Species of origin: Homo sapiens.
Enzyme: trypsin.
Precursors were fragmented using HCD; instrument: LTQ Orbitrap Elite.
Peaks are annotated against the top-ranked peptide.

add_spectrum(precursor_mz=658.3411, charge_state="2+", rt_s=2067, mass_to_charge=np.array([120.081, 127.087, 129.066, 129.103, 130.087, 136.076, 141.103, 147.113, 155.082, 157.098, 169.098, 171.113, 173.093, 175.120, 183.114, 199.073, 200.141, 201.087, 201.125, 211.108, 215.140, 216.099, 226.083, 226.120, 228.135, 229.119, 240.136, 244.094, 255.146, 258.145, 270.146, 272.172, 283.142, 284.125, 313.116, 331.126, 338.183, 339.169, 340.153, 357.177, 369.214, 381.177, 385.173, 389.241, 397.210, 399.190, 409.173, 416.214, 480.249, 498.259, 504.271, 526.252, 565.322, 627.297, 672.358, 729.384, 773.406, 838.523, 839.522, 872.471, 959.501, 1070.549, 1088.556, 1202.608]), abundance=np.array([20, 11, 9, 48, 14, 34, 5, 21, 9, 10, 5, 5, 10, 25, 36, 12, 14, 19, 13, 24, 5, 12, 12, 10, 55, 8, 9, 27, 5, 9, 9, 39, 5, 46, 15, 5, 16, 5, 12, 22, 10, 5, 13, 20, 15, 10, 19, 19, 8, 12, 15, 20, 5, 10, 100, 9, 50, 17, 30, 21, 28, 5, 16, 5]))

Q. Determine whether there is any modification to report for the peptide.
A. No, none.

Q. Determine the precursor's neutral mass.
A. The value is 1314.668 Da, the product of (m/z − 1.00728) and 2.

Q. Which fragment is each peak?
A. 129.103 -> y1-H2O; 130.087 -> y1-NH3; 141.103 -> internal PA-CO; 147.113 -> y1; 169.098 -> internal PA; 183.114 -> internal VT-H2O; 200.141 -> a2; 201.125 -> internal VT; 211.108 -> b2-NH3; 216.099 -> internal NE-CO; 226.083 -> internal NE-H2O; 228.135 -> b2; 229.119 -> internal DL; 244.094 -> internal NE; 258.145 -> y2-H2O; 270.146 -> internal TPA; 284.125 -> internal PAD; 313.116 -> internal NES-H2O; 331.126 -> internal NES; 339.169 -> b3-H2O; 340.153 -> b3-NH3; 357.177 -> b3; 369.214 -> internal VTPA; 385.173 -> internal TPAD; 389.241 -> y3; 397.210 -> internal PADL; 480.249 -> y9++; 504.271 -> y4; 526.252 -> b5-NH3; 627.297 -> b6-NH3; 672.358 -> y6; 773.406 -> y7; 872.471 -> y8; 959.501 -> y9; 1070.549 -> y10-H2O; 1088.556 -> y10; 1202.608 -> y11

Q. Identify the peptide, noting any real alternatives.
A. LNESVTPADLEK
Match confidence: 0.99

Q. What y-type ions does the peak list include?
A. y1, y3, y4, y6, y7, y8, y9, y10 and y11.